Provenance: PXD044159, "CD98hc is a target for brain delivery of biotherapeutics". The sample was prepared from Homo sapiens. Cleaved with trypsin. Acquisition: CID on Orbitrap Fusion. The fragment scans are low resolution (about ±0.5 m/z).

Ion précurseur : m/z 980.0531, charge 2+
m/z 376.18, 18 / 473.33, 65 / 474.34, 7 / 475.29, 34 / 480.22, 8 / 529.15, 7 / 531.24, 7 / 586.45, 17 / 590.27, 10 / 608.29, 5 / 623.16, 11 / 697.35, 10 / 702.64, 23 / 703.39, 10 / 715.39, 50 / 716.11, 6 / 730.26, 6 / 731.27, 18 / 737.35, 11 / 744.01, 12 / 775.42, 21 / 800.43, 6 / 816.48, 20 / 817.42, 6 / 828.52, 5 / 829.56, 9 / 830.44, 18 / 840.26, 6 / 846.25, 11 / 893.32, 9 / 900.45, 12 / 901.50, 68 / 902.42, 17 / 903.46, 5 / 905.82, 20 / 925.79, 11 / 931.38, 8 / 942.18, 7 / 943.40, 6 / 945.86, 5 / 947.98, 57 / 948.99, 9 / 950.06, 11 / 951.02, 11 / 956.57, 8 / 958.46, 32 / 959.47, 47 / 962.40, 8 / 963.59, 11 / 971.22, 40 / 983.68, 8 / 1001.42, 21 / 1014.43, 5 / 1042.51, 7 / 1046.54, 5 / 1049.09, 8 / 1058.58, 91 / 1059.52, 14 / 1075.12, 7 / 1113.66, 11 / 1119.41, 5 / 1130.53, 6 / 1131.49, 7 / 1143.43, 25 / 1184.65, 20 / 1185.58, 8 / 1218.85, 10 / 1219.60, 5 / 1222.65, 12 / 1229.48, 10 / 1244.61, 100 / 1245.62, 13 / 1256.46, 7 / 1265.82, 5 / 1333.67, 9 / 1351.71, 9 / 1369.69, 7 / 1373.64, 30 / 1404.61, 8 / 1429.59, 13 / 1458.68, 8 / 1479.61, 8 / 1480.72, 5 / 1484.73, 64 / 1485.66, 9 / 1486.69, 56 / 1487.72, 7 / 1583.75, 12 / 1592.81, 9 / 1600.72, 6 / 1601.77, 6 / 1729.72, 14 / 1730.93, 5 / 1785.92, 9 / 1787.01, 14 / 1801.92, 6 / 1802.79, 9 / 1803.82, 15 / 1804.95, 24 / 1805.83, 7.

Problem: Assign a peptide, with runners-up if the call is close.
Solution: [TMT6plex]-FRLEAPDADELPK[TMT6plex], 99%

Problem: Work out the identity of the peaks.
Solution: y1 (376.18), y2 (473.33), y2 isotope (474.34), y3 (586.45), y4-H2O (697.35), y4 (715.39), b11^2+ (744.01), b4 (775.42), b5-H2O (828.52), b5-NH3 (829.56), y5 (830.44), y6 (901.50), y6 isotope (902.42), parent-H2O^2+ (971.22), b7 (1058.58), b7 isotope (1059.52), y8 (1113.66), y9 (1184.65), y9 isotope (1185.58), b9 (1244.61), b9 isotope (1245.62), b10 (1373.64), b11 (1486.69), b11 isotope (1487.72), b12 (1583.75)

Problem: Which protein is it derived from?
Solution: Aconitate hydratase, mitochondrial (ACO2, Q99798), residues 522 to 534.

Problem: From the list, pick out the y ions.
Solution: y1, y2, y3, y4, y5, y6, y8 and y9.

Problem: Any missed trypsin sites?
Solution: The chain stayed uncut after R2, which makes 1.